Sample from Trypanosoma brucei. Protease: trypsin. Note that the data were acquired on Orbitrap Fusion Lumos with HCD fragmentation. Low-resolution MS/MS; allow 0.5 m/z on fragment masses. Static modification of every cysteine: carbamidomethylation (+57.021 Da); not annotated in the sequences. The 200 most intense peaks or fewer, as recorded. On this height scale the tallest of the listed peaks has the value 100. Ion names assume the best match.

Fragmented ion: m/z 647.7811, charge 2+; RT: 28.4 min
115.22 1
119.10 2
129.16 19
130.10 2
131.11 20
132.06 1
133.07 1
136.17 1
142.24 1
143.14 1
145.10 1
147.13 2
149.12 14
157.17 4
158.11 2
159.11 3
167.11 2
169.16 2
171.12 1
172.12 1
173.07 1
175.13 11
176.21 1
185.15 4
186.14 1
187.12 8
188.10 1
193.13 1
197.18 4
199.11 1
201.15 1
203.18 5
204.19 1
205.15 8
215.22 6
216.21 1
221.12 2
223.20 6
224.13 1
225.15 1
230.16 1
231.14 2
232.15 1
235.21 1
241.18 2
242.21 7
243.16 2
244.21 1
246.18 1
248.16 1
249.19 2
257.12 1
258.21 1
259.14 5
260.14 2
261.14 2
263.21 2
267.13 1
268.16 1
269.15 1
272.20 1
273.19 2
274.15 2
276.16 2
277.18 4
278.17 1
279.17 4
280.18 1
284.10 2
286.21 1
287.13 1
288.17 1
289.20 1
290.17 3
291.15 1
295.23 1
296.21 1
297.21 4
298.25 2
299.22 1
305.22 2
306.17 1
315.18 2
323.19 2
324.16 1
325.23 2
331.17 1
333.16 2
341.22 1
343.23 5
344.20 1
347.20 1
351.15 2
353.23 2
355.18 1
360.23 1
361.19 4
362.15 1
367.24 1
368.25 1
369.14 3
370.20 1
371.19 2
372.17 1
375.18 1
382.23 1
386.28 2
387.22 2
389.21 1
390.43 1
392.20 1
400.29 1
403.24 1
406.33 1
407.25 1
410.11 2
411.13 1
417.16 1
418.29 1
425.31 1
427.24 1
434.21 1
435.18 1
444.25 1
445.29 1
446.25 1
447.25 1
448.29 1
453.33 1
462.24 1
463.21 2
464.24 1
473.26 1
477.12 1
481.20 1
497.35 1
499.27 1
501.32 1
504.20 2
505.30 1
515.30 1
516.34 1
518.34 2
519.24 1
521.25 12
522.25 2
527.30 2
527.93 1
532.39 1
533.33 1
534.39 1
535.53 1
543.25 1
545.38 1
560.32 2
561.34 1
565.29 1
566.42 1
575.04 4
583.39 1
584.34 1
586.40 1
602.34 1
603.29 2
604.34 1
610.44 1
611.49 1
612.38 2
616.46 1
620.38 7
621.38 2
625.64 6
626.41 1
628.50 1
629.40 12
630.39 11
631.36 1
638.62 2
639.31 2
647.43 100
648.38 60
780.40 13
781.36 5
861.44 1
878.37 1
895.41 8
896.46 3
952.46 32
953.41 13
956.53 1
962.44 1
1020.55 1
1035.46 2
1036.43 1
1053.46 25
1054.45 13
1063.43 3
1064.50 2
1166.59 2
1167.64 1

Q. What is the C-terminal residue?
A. Arginine (R).

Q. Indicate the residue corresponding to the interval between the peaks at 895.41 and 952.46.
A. Peak-to-peak difference 57.05; matches glycine (G), residue mass 57.02.

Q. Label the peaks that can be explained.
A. b2 = 129.16, y1-H2O = 157.17, y1 = 175.13, b3 = 242.21, y2 = 290.17, b4-H2O = 325.23, b4 = 343.23, y3 = 361.19, y3 13C = 362.15, b5-H2O = 382.23, b5 = 400.29, b6 = 515.30, y4 = 521.25, y4 13C = 522.25, y10-H2O 2+ = 575.04, y5 = 620.38, y5 13C = 621.38, y6 = 780.40, y6 13C = 781.36, y7 = 895.41, y7 13C = 896.46, y8 = 952.46, y8 13C = 953.41, y9-H2O = 1035.46, y9-H2O 13C = 1036.43, y9 = 1053.46, y9 13C = 1054.45, y10 = 1166.59, y10 13C = 1167.64

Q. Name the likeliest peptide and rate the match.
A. GALTGDCVCADR [99%]

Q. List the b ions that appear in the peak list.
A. b2, b3, b4, b5 and b6.

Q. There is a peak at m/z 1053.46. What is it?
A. m/z 1053.46 = y9; the last 9 residues (TGDCVCADR), charge 1+.